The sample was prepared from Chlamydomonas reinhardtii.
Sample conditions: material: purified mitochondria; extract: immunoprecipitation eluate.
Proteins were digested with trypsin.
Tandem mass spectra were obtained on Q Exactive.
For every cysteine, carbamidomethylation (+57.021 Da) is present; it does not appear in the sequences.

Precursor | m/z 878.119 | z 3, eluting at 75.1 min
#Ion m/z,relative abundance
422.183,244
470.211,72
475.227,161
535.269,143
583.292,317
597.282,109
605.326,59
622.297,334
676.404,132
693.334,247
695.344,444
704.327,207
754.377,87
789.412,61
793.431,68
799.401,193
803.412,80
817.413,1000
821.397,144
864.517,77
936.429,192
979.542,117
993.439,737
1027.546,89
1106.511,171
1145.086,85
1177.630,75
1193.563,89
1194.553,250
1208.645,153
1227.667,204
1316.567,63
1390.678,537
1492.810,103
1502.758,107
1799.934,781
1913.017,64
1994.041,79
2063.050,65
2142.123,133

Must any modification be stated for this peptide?
Yes. Mods: acetylation on the N-terminus and oxidation on M4.

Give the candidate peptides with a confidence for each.
[Acetyl]-DVVM[Oxidation]TQTPLSLPVSLGDQASISCR
Conf.: probable, 90%
Next best: n/a

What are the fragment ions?
422.183 y3, 535.269 y4, 597.282 y11²⁺, 622.297 y5, 693.334 y6, 695.344 y13²⁺, 821.397 y7, 936.429 y8, 993.439 y9, 1106.511 y10, 1193.563 y11, 1502.758 y14, 1799.934 y17

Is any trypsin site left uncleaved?
No site was missed.

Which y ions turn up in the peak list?
y3, y4, y5, y6, y7, y8, y9, y10, y11, y13, y14 and y17.